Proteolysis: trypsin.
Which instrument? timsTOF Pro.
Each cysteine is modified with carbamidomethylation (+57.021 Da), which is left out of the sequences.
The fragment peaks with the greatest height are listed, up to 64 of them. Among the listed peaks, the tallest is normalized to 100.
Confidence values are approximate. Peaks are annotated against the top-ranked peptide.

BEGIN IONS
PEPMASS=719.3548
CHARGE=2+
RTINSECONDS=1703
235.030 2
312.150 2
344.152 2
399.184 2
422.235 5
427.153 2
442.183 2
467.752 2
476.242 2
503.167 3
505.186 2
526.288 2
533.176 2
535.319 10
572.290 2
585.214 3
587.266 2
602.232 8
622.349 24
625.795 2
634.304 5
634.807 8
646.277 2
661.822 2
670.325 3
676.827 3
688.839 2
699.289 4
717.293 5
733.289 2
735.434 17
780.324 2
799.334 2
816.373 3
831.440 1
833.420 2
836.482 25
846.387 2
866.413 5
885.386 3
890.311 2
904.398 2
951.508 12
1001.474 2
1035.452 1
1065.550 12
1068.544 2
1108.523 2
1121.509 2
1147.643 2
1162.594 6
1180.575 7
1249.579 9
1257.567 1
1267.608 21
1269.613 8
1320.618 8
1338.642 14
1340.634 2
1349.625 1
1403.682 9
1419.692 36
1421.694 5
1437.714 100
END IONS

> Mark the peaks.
{"y4": 422.24, "y5": 535.32, "y6": 622.35, "y7": 735.43, "y8": 836.48, "y9": 951.51, "y10": 1065.55, "y11": 1180.58, "y12": 1267.61, "y12 2+": 634.30, "y13": 1338.64, "b6": 602.23, "b8": 816.37, "y12-NH3 2+": 625.80, "b6-NH3": 585.21, "b8-NH3": 799.33, "b9-H2O": 885.39, "parent": 1437.71}

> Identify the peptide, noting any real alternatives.
#1 VASDNDTISLGFAK [99%]

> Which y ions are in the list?
y4, y5, y6, y7, y8, y9, y10, y11, y12 and y13.

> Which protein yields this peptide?
Methyltransferase type 11 domain-containing protein (PDIGIT_LOCUS3266, A0A9W4XFW8), residues 99 to 112.

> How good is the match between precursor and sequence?
Theory gives m/z 719.3646; the error is then -13.7 ppm.

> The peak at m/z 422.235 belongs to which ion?
m/z 422.235 is due to y4, that is, the last 4 residues (GFAK), charge 1+.